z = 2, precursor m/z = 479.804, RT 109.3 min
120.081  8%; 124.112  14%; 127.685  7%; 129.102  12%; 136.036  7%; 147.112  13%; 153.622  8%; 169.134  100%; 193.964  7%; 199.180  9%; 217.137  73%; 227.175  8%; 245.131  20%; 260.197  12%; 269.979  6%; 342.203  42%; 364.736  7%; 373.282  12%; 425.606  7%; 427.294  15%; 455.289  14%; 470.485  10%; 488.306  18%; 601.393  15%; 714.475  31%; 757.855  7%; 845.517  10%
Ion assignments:
217.137: a2+
342.203: int(LID)
714.475: y6+
245.131: b2+
488.306: y4+
601.393: y5+
455.289: int(LIDL)
147.112: y1+
373.282: y3+
129.102: y1-H2O+
260.197: y2+
845.517: y7+
199.180: int(LI-CO)
227.175: int(LI)
Sequences that fit: {"IMLIDLLK": "secure, 99%"}
PTMs: none
Chemical formula: C45H83N9O11S
Calculated monoisotopic mass: 957.5933 Da
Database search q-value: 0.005
Stretches of unproven order: none

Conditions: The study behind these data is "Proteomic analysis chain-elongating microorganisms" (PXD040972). Sample conditions: organism: Clostridium kluyveri-dominated enrichment culture; material: cell pellet; medium: mineral medium. Digestion enzyme: trypsin. Instrument: Q Exactive; fragmentation: HCD.